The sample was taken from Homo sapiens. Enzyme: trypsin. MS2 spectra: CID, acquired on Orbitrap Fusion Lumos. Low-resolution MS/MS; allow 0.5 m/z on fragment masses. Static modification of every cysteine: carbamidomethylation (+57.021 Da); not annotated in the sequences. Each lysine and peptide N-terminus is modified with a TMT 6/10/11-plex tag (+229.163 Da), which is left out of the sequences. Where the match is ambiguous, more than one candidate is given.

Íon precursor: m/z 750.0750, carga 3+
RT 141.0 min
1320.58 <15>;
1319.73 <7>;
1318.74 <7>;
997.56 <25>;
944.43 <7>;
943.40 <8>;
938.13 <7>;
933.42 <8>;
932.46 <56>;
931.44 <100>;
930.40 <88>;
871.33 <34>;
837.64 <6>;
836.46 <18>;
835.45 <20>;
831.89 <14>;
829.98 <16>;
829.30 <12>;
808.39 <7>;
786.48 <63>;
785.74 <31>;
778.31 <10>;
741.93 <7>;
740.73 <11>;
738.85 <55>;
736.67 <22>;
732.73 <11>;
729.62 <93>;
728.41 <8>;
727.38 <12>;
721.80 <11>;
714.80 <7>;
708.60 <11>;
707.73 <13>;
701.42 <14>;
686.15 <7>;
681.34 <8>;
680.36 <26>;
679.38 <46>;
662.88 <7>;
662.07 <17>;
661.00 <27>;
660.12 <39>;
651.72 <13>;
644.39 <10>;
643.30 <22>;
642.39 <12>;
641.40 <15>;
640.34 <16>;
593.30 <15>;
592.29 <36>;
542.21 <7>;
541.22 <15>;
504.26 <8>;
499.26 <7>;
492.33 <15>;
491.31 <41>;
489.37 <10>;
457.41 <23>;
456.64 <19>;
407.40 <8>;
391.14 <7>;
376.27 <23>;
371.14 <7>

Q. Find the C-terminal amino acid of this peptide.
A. It is lysine (K).

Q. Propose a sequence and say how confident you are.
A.
1. SPGQMTVPLCIGVSTDK, almost certain, 99%

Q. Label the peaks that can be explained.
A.
376.27 y1 +K
491.31 y2 +D
592.29 y3 +T
679.38 y4 +S
778.31 y5 +V
835.45 y6 +G
1318.74 y10
660.12 y10(2+)
930.40 b7
707.73 b11(2+)
785.74 b13(2+) +GV
829.30 b14(2+) +S
492.33 y2 isotope
593.30 y3 isotope
680.36 y4 isotope
1319.73 y10 isotope

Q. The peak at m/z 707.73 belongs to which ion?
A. Peak at m/z 707.73, assigned b11(2+): the first 11 residues (SPGQMTVPLCI), charge 2+.

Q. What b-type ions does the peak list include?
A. b7, b11, b13 and b14.